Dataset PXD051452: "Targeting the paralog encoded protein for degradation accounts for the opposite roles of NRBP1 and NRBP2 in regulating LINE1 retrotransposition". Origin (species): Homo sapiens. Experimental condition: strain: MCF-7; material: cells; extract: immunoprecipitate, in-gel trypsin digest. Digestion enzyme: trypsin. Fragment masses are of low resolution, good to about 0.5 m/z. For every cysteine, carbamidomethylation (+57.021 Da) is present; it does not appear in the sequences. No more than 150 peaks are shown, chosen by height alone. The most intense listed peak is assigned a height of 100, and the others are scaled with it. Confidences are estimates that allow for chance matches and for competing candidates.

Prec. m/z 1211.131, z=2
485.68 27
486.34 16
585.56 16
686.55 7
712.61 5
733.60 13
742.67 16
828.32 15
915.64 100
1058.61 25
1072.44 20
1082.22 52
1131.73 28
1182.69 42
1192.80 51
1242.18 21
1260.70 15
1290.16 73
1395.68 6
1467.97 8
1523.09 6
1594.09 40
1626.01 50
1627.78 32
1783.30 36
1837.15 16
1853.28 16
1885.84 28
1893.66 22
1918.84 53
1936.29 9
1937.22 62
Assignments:
y4	486.34
y5	585.56
y7	828.32
y8	915.64
b12	1260.70
y12	1395.68
b15	1594.09
b17	1837.15
b18	1936.29
Best candidate: TALEQELGLAAYFVSNEVPLEK
Chance of being right: 90%
Could also be: none in contention
Mods: none
Elemental formula: C110H173N25O36
Intensity explained: 25%
Bonds covered: 6 of 21
Species: Homo sapiens
Measured neutral mass: 2420.247 Da
Residues whose order the peaks leave open: T1-A10, A11-Y12, F13-V14, N16-E17, P19-K22